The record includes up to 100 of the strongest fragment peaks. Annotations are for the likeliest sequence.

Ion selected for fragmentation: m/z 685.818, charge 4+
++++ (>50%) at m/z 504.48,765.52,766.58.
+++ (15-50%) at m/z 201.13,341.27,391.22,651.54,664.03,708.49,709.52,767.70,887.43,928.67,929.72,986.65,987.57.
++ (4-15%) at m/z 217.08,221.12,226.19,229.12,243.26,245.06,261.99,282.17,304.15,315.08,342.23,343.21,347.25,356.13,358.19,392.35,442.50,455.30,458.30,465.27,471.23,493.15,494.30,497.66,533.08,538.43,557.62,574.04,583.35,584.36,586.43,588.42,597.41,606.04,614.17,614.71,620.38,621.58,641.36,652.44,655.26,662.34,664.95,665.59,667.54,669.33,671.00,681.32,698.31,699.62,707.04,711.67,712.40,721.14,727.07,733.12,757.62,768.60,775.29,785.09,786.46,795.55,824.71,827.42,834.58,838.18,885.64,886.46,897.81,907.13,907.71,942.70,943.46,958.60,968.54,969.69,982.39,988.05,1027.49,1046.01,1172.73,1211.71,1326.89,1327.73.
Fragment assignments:
mz,ion
391.22,y3 +SER
504.48,y4 +L
651.54,y5 +F
708.49,y6 +G
765.52,y7 +G
1172.73,y10 +DEY
584.36,b5
885.64,b7 +WD
986.65,b8 +T
1211.71,b10 +PQ
1326.89,b11 +D
664.03,b11^2
785.09,b13^2 +LE
907.13,b15^2 +DE
968.54,b8-H2O
928.67,y8 or y16^2
392.35,y3 13C
652.44,y5 13C
709.52,y6 13C
766.58,y7 13C
969.69,b8-H2O 13C
1327.73,b11 13C
Peptide: VTVFHWDTPQDLEDEYGGFLSER - secure, 99%
Modifications: none; Share of listed intensity explained: 46%; Backbone bonds with an ion: 12 of 22; Peptide ends: one end was not made by the enzyme

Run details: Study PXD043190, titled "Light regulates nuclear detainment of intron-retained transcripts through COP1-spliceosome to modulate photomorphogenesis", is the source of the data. Source species: Arabidopsis thaliana. The sample: genotype: DCS4 overexpression (Flag tag); treatment: immunoprecipitation bait DCS4 (Flag tag). Proteolytic enzyme: trypsin. Fragment spectra were generated by HCD and measured on Orbitrap Fusion. Fragment tolerance: 0.5 m/z.